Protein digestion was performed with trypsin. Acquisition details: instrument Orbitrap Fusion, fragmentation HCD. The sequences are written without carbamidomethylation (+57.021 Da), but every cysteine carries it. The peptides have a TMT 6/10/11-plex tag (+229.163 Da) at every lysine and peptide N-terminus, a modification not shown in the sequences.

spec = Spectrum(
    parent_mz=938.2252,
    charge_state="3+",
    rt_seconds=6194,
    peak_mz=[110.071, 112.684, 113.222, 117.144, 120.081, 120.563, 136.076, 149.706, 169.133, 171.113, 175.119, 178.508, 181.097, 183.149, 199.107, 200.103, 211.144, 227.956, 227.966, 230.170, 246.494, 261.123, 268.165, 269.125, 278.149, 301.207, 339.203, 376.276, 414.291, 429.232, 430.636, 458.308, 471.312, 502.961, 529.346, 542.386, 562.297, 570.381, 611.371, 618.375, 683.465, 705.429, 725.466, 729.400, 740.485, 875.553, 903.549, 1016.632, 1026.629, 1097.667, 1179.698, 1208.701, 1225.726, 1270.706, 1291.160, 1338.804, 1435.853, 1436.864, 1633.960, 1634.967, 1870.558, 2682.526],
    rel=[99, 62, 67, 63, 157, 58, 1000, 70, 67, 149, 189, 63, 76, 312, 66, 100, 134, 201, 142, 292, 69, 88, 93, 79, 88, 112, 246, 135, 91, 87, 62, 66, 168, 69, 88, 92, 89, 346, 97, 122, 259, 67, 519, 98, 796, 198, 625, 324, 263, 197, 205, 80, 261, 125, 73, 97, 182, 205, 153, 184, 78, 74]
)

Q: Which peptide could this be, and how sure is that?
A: AIGVLGYIYPTPIQASTIPVALLGR (confident)

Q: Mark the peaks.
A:
* 175.119 = y1
* 458.308 = y4
* 529.346 = y5
* 725.466 = y7
* 1026.629 = y10
* 1097.667 = y11
* 1225.726 = y12
* 1338.804 = y13
* 1435.853 = y14
* 1633.960 = y16
* 301.207 = b1
* 414.291 = b2
* 471.312 = b3
* 570.381 = b4
* 683.465 = b5
* 740.485 = b6
* 903.549 = b7
* 1016.632 = b8
* 1179.698 = b9
* 1208.701 = y12-NH3
* 542.386 = a4
* 875.553 = a7
* 171.113 = internal-IG
* 181.097 = internal-PT-H2O
* 183.149 = internal-PI-CO
* 199.107 = internal-PT
* 200.103 = internal-QA
* 211.144 = internal-PI
* 261.123 = internal-YP
* 268.165 = internal-PVA
* 339.203 = internal-PIQ
* 136.076 = imm Y
* 230.170 = whole tag
* 1436.864 = y14 isotope
* 1634.967 = y16 isotope

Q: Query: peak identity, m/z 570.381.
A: Identity of m/z 570.381: b4 - the first 4 residues (AIGV), charge 1+.

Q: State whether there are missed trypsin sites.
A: No, none.

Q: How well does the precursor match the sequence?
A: Calculation gives m/z 938.2228, hence an error of +2.6 ppm.